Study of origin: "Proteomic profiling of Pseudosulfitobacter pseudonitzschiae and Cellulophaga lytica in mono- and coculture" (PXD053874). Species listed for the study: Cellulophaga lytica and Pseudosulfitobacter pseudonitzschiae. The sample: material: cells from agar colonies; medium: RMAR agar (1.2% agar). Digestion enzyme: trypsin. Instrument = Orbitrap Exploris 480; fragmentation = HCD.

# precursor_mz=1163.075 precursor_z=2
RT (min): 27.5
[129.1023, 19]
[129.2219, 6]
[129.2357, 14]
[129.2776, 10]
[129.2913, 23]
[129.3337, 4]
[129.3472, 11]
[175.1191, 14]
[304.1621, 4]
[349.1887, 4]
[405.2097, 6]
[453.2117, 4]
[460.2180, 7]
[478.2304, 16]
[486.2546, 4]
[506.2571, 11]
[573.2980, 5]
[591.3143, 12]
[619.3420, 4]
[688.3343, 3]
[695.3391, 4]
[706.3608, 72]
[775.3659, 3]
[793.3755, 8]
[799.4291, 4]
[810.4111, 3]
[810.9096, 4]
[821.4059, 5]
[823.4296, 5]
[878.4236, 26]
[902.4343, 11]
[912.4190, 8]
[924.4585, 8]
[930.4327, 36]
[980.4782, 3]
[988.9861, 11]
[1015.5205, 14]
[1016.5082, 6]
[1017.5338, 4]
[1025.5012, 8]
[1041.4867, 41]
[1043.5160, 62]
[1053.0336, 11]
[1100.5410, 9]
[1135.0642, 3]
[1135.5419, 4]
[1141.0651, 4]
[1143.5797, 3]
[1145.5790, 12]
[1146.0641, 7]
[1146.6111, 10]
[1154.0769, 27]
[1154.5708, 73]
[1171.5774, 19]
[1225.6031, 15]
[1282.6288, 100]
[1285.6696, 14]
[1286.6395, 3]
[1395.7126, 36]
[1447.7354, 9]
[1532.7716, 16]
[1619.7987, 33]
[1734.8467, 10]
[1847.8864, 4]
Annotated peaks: y1 175.12 | y2 304.16 | b3 349.19 | y3 405.21 | internal-LDSH 453.21 | b4-H2O 460.22 | b4 478.23 | internal-KELD 486.25 | y4 506.26 | b5-H2O 573.30 | b5 591.31 | y5 619.34 | b6-H2O 688.33 | b7-H2O 775.37 | b7 793.38 | y15^2+ 810.41 | y15^2+ 13C 810.91 | y7 821.41 | y8 878.42 | a8 902.43 | b8-H2O 912.42 | y17^2+ 924.46 | b8 930.43 | y18-NH3^2+ 980.48 | y18^2+ 988.99 | a9 1015.52 | b9-H2O 1025.50 | y9 1041.49 | b9 1043.52 | y19^2+ 1053.03 | b10 1100.54 | a11 1143.58 | prec-H2O^2+ 1154.08 | y10 1154.57 | b11 1171.58 | y11 1225.60 | y12 1282.63 | y13 1395.71 | b13 1447.74 | y14 1532.77 | y16 1734.85
Match: GYKELDSHIGAIYGDSITTER
Estimated probability: 99%
Competing matches: none found
Mods: none | Formula: C101H157N27O36 | Monoisotopic mass: 2324.1285 Da | Cleavages seen: 18 of 20 | Protein: Nicotinamide phosphoribosyltransferase (Celly_1696, F0RAW4) | Organism: Cellulophaga lytica